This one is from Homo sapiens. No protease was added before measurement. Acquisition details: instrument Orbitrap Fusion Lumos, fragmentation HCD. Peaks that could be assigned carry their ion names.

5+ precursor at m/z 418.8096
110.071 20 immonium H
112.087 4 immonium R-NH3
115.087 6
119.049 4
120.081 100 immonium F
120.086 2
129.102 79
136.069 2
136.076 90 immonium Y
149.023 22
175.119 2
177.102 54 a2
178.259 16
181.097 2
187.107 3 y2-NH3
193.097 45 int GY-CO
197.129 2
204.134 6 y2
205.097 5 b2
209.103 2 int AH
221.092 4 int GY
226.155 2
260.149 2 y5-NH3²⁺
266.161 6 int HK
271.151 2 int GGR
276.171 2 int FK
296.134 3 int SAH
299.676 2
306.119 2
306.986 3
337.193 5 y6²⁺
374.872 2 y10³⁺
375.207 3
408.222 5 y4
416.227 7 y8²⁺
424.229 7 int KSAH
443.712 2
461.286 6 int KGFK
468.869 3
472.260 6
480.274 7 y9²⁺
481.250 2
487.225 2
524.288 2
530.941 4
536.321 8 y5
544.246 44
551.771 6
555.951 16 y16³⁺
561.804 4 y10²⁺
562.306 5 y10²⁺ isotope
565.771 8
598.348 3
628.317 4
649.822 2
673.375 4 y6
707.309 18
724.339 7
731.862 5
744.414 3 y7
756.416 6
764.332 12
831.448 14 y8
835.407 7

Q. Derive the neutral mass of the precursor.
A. 2089.012 Da, obtained as 5 × (m/z − 1.00728).

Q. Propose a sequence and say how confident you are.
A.
1. GFGYGGRASDYKSAHKGFKG | 0.99

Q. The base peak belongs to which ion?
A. You are looking at immonium F at m/z 120.081, which corresponds to the immonium ion of phenylalanine.

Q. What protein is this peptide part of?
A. Myelin basic protein (MBP, P02686), residues 258 to 277.

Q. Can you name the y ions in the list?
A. y2, y4, y5, y6, y7, y8, y9, y10 and y16.